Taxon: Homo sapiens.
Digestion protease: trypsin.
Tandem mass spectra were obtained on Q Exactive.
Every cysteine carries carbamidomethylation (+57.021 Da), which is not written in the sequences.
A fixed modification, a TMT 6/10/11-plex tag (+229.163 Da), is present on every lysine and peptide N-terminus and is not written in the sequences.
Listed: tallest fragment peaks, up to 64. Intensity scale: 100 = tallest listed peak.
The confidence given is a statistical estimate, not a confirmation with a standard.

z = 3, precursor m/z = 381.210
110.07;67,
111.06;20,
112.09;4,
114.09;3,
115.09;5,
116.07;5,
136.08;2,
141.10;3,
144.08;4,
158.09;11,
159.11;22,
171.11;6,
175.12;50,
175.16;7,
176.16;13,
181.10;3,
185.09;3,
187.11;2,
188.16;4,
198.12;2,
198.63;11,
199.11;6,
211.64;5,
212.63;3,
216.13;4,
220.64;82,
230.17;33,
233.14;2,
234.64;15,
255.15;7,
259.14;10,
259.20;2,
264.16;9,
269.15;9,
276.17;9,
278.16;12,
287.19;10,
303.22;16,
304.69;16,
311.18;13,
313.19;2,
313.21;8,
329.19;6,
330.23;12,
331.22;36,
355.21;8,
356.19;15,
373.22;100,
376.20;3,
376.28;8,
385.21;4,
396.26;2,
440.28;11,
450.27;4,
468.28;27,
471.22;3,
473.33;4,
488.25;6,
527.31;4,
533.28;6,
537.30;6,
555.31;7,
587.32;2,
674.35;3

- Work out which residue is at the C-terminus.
  The residue is arginine (R).

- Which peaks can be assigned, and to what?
  175.12 = y1 +R | 276.17 = y2 +T | 373.22 = y3 +P | 187.11 = y3²⁺ | 488.25 = y4 +D | 587.32 = y5 +V | 674.35 = y6 +S | 331.22 = b1 +T | 468.28 = b2 +H | 234.64 = b2²⁺ | 555.31 = b3 +S | 278.16 = b3²⁺ | 385.21 = b5²⁺ +VD | 158.09 = y1-NH3 | 259.14 = y2-NH3 | 355.21 = y3-H2O | 356.19 = y3-NH3 | 471.22 = y4-NH3 | 450.27 = b2-H2O | 537.30 = b3-H2O | 269.15 = b3-H2O²⁺ | 376.20 = b5-H2O²⁺ | 303.22 = a1 | 440.28 = a2 | 527.31 = a3 | 171.11 = int PT-CO | 181.10 = int PT-H2O | 199.11 = int PT | 110.07 = immonium H | 112.09 = immonium R-NH3 | 230.17 = tag ion

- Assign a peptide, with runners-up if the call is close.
  THSVDPTR (prob. 99%)

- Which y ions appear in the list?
  y1, y2, y3, y4, y5 and y6.